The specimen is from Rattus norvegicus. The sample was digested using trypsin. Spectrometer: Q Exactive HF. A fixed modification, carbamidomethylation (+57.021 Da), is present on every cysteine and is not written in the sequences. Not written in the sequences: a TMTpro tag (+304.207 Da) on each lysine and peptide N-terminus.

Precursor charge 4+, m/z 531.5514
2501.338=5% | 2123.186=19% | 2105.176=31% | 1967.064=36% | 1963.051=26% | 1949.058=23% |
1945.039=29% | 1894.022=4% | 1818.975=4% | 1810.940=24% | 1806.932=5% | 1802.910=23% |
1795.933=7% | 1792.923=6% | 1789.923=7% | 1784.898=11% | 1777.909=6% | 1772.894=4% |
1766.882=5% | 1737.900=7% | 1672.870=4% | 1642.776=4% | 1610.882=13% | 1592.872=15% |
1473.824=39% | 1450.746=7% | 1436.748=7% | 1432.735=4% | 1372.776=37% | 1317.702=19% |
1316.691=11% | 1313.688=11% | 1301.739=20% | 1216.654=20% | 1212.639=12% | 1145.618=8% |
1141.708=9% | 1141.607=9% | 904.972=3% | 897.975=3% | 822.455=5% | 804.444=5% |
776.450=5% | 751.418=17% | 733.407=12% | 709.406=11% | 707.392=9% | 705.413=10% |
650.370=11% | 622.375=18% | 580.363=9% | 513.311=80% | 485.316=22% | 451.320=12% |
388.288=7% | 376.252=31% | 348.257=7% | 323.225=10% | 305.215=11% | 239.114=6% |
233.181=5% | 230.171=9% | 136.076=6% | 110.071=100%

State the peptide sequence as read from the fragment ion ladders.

The precursor is at m/z 531.5514, its charge is 4+, and its neutral mass is 2122.176 Da.

y series from the C-terminal end, starting value H2O + H+ (19.018):
y1 451.320: +432.302 = K(+304.21)
y2 580.363: +129.043 = E
y3 709.406: +129.043 = E
y4 1141.708: +432.302 = K(+304.21)
y5 1301.739: +160.031 = C(+57.02)
y6 1372.776: +71.037 = A
y7 1473.824: +101.048 = T
y8 1610.882: +137.058 = H
Subtract the last y ion from the whole peptide (MH+): 512.30 = possibly A + H, after taking off the terminal +304.21 (order not shown)

b ladder (N-terminus first), start = proton (1.007):
b1 376.252: +375.245 = A with the terminal +304.21
b2 513.311: +137.059 = H
b3 650.370: +137.059 = H
b4 751.418: +101.048 = T
b5 822.455: +71.037 = A
b(n) 1672.870: +850.415 = an unresolved gap
Gap from the last b ion to MH+ - H2O: 432.30 = K(+304.21)

The match is AHHTACKEEK (calculated mass 2122.177 Da).

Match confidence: 99%
Matched peaks:
110.07,imm(H)
239.11,internal-HT
305.22,tag ion
348.26,a1
376.25,b1
451.32,y1
485.32,a2
513.31,b2
580.36,y2
622.38,a3
650.37,b3
709.41,y3
733.41,b4-H2O
751.42,b4
804.44,b5-H2O
822.46,b5
1141.71,y4
1301.74,y5
1372.78,y6
1473.82,y7
1592.87,y8-H2O
1610.88,y8
1672.87,b9
2123.19,p